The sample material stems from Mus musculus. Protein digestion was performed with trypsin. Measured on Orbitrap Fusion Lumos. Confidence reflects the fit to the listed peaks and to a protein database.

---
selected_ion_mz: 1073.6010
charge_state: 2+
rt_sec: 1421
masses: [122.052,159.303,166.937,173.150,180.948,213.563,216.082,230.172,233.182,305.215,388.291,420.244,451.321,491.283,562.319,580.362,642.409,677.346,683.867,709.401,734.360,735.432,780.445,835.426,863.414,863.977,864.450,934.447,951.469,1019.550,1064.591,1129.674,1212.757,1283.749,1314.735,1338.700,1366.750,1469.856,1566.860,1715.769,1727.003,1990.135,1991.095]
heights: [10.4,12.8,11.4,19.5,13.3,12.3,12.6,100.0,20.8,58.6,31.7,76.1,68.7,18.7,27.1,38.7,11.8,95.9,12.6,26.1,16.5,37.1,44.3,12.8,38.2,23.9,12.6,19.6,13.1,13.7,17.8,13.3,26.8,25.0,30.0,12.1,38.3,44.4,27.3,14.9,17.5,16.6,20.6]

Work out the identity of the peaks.
451.321: y1
580.362: y2
709.401: y3
780.445: y4
1212.757: y5
1469.856: y8
735.432: y8++
863.977: y11++
420.244: b1
491.283: b2
562.319: b3
677.346: b4
734.360: b5
863.414: b6
934.447: b7
1366.750: b8
683.867: b8++
1566.860: y9-H2O
1064.591: prec-H2O++
305.215: cleaved tag

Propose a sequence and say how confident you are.
(+304.21)-DAADGEAK(+304.21)AEEK(+304.21)
Assignment confidence: very strong, 99%

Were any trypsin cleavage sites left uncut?
The missed-cleavage count is 1, with no cut after K8.

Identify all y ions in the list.
y1, y2, y3, y4, y5, y8 and y11.

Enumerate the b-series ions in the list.
b1, b2, b3, b4, b5, b6, b7 and b8.